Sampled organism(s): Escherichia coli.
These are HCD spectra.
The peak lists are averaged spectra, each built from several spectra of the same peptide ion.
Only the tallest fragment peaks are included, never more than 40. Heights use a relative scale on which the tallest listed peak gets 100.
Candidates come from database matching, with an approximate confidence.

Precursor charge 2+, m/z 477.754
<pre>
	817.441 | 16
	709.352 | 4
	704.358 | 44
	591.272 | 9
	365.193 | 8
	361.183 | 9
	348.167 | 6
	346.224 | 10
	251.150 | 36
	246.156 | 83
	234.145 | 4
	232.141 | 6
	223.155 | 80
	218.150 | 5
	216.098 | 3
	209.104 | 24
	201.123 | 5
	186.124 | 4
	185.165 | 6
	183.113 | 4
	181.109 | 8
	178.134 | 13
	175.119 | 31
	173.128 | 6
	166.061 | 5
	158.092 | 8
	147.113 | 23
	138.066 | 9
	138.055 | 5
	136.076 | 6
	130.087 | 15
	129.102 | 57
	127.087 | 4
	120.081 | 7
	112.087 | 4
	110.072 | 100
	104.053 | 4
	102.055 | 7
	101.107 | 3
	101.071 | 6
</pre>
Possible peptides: {"HILTEN[Deamidated]AR": "confident, 99%"}
Modified residues: deamidation on N6
Bonds covered: 6 of 7
Explained peaks:
- E immonium, 102.055
- H immonium, 110.072
- R-NH3 immonium, 112.087
- y1-NH3, 158.092
- y1, 175.119
- a2, 223.155
- y2, 246.156
- b2, 251.150
- b3-H2O, 346.224
- y3, 361.183
- y5, 591.272
- y6, 704.358
- b6, 709.352
- y7, 817.441